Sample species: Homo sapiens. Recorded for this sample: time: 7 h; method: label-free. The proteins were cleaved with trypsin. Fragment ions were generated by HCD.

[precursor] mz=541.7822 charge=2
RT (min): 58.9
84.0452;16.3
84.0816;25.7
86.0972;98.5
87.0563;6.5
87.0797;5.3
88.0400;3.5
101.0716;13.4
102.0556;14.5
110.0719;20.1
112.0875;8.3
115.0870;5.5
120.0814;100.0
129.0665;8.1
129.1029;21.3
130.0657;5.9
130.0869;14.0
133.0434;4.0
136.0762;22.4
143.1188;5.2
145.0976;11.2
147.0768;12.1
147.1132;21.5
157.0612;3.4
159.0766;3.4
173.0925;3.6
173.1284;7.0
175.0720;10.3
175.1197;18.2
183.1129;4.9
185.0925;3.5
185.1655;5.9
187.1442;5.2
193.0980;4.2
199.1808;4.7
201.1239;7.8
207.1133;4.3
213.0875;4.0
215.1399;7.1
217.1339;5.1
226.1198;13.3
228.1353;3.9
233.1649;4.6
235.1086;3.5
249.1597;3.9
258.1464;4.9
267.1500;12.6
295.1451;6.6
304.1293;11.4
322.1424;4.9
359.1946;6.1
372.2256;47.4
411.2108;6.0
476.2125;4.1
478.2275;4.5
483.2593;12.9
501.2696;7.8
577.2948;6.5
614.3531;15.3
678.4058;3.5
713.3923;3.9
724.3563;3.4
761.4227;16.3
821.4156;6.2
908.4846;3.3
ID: SSFFIEPQK [99%]
Bond coverage: 6 of 8
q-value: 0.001
Protein match: Chromosome alignment-maintaining phosphoprotein 1 (CHAMP1, Q96JM3)
Precursor neutral mass: 1081.550 Da
Stretches of unproven order: P7-Q8
Interpreted peaks: {"147.11": "y1", "372.23": "y3", "501.27": "y4", "614.35": "y5", "761.42": "y6", "908.48": "y7", "175.07": "b2", "322.14": "b3", "129.10": "y1-H2O", "130.09": "y1-NH3", "258.15": "y2-NH3", "483.26": "y4-H2O", "157.06": "b2-H2O", "304.13": "b3-H2O", "147.08": "a2", "207.11": "SF-CO internal", "226.12": "PQ internal", "235.11": "SF internal", "267.15": "FF-CO internal", "295.15": "FF internal", "84.05": "imm(E-H2O)", "84.08": "imm(K-NH3)", "86.10": "imm(L/I)", "101.07": "imm(Q)", "102.06": "imm(E)", "120.08": "imm(F)"}